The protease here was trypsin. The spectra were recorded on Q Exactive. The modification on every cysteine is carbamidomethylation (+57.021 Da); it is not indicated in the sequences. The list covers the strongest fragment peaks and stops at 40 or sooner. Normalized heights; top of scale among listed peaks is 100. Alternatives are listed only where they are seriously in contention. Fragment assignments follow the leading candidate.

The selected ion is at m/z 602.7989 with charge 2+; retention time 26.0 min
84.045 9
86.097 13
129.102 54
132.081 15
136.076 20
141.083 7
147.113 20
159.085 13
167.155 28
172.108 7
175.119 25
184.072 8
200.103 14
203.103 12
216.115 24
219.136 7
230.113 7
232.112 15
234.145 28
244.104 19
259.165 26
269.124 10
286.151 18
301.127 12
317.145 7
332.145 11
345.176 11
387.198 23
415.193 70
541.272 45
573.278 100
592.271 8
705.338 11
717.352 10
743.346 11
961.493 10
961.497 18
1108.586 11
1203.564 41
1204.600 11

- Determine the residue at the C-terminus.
  Lysine, i.e. K.

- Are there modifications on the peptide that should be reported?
  No, there is none to report.

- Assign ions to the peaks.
  y1+ +K 147.113 | y2+ +S 234.145 | y6+ 705.338 | y9+ +GAK 961.493 | b3+ +GWG 301.127 | b7+ 743.346 | y1-H2O+ 129.102 | y3-H2O+ 345.176 | a2+ 216.115 | p+ 1204.600 | imm. E-H2O 84.045

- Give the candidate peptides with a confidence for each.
  GWGAKNEVESK
Confidence: 0.99

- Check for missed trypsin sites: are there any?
  Yes: after K5 (1 in all).

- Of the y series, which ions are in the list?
  y1, y2, y6 and y9.